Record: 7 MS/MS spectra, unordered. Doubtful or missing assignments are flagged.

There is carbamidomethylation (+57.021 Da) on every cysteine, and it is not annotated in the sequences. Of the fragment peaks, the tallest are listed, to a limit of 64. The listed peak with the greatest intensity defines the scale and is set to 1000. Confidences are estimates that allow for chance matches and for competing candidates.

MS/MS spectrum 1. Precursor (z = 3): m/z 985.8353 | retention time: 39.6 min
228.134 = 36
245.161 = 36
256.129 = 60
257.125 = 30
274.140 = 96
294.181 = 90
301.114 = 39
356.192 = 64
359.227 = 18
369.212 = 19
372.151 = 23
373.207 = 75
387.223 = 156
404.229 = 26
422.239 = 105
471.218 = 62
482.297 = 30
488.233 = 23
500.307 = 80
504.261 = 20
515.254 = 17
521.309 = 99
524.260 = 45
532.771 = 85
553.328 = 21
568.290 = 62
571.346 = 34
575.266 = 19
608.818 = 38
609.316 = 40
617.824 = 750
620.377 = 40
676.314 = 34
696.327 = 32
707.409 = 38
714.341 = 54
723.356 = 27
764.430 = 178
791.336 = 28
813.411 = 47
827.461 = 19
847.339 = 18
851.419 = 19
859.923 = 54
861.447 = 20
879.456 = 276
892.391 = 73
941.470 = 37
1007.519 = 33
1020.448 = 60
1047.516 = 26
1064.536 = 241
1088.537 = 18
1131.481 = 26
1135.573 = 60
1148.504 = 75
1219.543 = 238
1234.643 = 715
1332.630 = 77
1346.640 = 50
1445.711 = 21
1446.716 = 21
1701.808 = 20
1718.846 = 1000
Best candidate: KEGVKTENN[Deamidated]DHINLKVAGQDGSVVQFK
Estimated confidence: speculative, 30%
Close rivals: KEGVKTENNDHIN[Deamidated]LKVAGQDGSVVQFK (speculative, 25%); KEGVKTEN[Deamidated]NDHINLKVAGQDGSVVQFK (speculative, 25%); KEGVKTENNDHINLKVAGQDGSVVQFK via the M+1 peak (speculative, 10%)
Peaks accounted for under the best match: internal IN = 228.134, internal AGQ = 257.125, y2 = 294.181, internal GQD = 301.114, internal VAGQ = 356.192, internal AGQD = 372.151, y3-H2O = 404.229, y3 = 422.239, y9²⁺ = 504.261, y4 = 521.309, y10-NH3²⁺ = 524.260, y10²⁺ = 532.771, y11²⁺ = 568.290, y12-H2O²⁺ = 608.818, y12-NH3²⁺ = 609.316, y12²⁺ = 617.824, y5 = 620.377, y6 = 707.409, y7 = 764.430, b15²⁺ = 861.447, y8 = 879.456, y9 = 1007.519, y10-NH3 = 1047.516, y10 = 1064.536, y11 = 1135.573, y12 = 1234.643

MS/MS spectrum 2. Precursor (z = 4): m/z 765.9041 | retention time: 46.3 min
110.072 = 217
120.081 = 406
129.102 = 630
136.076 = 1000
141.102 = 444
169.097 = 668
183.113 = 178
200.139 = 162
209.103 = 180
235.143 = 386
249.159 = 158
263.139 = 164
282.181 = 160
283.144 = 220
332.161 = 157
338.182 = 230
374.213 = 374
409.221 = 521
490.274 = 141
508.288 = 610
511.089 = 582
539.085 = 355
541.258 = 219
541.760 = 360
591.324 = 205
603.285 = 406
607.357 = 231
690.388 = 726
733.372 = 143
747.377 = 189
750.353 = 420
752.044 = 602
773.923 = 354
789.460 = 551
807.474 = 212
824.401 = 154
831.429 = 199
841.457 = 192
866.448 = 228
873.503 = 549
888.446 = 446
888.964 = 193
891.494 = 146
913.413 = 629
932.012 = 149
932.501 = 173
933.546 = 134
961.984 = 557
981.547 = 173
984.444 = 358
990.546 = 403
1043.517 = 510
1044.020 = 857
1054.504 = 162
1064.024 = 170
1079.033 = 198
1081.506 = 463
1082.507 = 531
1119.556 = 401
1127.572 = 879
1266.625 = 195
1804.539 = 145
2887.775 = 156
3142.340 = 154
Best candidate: VHSAVITVPAYFNDSQRQATKDAGTITGL
Estimated confidence: good, 85%
Peaks accounted for: imm(H) = 110.072, imm(F) = 120.081, imm(Y) = 136.076, internal PAY = 332.161, b6 = 607.357, y21³⁺ = 752.044, b8-H2O = 789.460, b8 = 807.474, y16²⁺ = 831.429, y17²⁺ = 888.446, y18²⁺ = 961.984, y19²⁺ = 1043.517, y19²⁺ isotope = 1044.020, y20²⁺ = 1079.033, y21²⁺ = 1127.572

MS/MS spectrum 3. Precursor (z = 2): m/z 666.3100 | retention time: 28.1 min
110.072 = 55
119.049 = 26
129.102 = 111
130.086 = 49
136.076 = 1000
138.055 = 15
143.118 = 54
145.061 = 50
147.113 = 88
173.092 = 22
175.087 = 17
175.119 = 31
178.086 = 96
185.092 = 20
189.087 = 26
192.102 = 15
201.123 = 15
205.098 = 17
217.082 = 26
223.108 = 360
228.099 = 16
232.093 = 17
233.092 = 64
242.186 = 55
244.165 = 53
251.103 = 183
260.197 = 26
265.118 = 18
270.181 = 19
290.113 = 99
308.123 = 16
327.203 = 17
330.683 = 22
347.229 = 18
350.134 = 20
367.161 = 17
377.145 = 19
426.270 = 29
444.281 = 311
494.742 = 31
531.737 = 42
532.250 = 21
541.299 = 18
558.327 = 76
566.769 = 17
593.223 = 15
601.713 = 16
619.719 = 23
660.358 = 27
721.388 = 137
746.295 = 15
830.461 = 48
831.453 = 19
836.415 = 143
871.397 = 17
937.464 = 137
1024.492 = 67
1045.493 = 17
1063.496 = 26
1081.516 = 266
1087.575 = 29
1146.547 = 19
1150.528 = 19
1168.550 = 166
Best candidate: YSGSTN[Deamidated]YNPSLK
Estimated confidence: firm, 99%
Peaks accounted for: y1-H2O = 129.102, y1-NH3 = 130.086, imm(Y) = 136.076, internal SG = 145.061, y1 = 147.113, internal PS = 185.092, internal ST = 189.087, internal SL = 201.123, internal TN[Deamidated] = 217.082, a2 = 223.108, internal SGS = 232.093, b2-H2O = 233.092, y2-H2O = 242.186, b2 = 251.103, y2 = 260.197, b3-H2O = 290.113, b3 = 308.123, y3 = 347.229, b4-H2O = 377.145, y4-H2O = 426.270, y4 = 444.281, y5-NH3 = 541.299, y5 = 558.327, b6-H2O = 593.223, y6 = 721.388, y7 = 836.415, y8 = 937.464, y9 = 1024.492, y10-H2O = 1063.496, y10 = 1081.516, y11-H2O = 1150.528, y11 = 1168.550

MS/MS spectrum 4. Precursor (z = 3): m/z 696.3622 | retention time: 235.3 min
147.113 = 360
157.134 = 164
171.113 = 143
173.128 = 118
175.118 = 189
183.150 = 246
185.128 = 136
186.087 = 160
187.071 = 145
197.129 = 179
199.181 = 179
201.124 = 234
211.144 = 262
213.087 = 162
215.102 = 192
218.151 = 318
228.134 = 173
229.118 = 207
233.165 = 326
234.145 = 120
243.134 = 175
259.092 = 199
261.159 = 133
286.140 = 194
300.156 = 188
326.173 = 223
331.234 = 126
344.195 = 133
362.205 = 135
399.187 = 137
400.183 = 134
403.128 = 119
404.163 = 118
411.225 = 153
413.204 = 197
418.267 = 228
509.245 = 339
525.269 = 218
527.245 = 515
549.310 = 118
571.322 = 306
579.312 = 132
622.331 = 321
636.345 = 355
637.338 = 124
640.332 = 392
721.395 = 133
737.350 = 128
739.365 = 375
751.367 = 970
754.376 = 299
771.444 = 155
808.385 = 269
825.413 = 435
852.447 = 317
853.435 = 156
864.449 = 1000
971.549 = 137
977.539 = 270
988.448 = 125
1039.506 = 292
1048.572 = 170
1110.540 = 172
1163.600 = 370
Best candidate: PTEAQLNAVDALIDSMSLAK
Estimated confidence: firm, 99%
Peaks accounted for: y1 = 147.113, internal AL-CO = 157.134, a2 = 171.113, internal AL = 185.128, internal NA = 186.087, internal DA = 187.071, y2-NH3 = 201.124, internal VD = 215.102, y2 = 218.151, internal LN = 228.134, internal ID = 229.118, internal AVD = 286.140, a3 = 300.156, y3 = 331.234, b4 = 399.187, internal NAVD = 400.183, y4 = 418.267, b5 = 527.245, y5 = 549.310, y6 = 636.345, b6 = 640.332, b7-NH3 = 737.350, y7 = 751.367, b7 = 754.376, b8-NH3 = 808.385, b8 = 825.413, y8 = 864.449, y9 = 977.539, b10 = 1039.506, y10 = 1048.572, b11 = 1110.540, y11 = 1163.600

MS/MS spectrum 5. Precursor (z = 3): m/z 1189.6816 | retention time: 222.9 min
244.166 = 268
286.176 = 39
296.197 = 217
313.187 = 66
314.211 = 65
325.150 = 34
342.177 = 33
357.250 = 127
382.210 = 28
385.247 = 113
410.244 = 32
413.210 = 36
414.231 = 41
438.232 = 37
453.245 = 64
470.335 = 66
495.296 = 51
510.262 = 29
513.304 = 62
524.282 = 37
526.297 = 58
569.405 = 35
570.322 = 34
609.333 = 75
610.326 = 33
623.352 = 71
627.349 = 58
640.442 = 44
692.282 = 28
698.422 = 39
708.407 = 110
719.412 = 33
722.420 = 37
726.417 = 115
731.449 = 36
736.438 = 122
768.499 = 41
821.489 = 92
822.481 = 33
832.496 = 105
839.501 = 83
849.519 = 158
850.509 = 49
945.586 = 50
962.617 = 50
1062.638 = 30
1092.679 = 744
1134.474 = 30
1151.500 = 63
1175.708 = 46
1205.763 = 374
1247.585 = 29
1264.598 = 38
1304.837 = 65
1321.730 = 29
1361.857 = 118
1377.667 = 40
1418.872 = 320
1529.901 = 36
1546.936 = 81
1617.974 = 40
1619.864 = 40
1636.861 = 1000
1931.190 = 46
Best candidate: [Acetyl]-AIRNDEELNKLLGKVTIAQGGVLPNIQAVLLPK
Estimated confidence: good, 85%
Peaks accounted for: y2 = 244.166, internal TIA = 286.176, internal VTI-H2O = 296.197, internal IAQ = 313.187, internal VTI = 314.211, internal QGGV = 342.177, y3 = 357.250, internal VTIA = 385.247, internal PNIQ = 453.245, y4 = 470.335, internal PNIQA = 524.282, y5 = 569.405, internal PNIQAV = 623.352, y6 = 640.442, y7 = 768.499, y10 = 1092.679, y11 = 1205.763, y12 = 1304.837, y13 = 1361.857, y14 = 1418.872, y15-NH3 = 1529.901, y15 = 1546.936, y16 = 1617.974, b14-NH3 = 1619.864, y19 = 1931.190

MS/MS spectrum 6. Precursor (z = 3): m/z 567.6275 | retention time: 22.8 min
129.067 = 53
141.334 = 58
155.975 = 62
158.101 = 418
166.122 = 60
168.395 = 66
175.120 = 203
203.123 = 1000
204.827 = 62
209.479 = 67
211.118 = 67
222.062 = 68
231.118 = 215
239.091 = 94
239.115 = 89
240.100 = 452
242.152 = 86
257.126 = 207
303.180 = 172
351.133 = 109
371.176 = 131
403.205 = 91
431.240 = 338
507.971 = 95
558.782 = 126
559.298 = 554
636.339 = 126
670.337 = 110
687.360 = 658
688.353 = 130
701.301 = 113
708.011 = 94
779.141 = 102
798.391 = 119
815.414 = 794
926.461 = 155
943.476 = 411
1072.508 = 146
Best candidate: MVSALQQQQQQQQR
Estimated confidence: good, 90%
Peaks accounted for: y1 = 175.120, a2 = 203.123, b2 = 231.118, internal LQ = 242.152, internal QQ = 257.126, y2 = 303.180, b4-H2O = 371.176, y3 = 431.240, y4 = 559.298, y5-NH3 = 670.337, y5 = 687.360, y6-NH3 = 798.391, y6 = 815.414, y7 = 943.476

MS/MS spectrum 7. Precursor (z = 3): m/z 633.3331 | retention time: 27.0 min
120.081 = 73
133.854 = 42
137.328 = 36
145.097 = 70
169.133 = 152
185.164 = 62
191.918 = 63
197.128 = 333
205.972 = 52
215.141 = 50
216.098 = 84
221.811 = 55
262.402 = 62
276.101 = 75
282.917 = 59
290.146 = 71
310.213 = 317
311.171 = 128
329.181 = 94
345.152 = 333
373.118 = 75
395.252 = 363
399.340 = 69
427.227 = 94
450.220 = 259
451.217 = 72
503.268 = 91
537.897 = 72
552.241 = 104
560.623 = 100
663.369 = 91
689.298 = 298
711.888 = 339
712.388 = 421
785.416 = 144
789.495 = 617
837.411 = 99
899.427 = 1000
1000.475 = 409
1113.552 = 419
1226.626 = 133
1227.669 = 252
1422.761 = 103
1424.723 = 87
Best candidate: ISQM[Oxidation]PVILTPLHFDRD
Estimated confidence: firm, 99%
Peaks accounted for: imm(F) = 120.081, internal PV-CO = 169.133, internal PV = 197.128, internal SQ = 216.098, internal QM[Oxidation] = 276.101, y2 = 290.146, internal PVI = 310.213, b3-H2O = 311.171, b3 = 329.181, y5²⁺ = 345.152, y7²⁺ = 450.220, y4 = 552.241, y11²⁺ = 663.369, y5 = 689.298, y12²⁺ = 711.888, y12²⁺ isotope = 712.388, b7 = 785.416, y7 = 899.427, y8 = 1000.475, y9 = 1113.552, y12 = 1422.761

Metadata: The analysed material came from Homo sapiens. How were the ions fragmented? By HCD.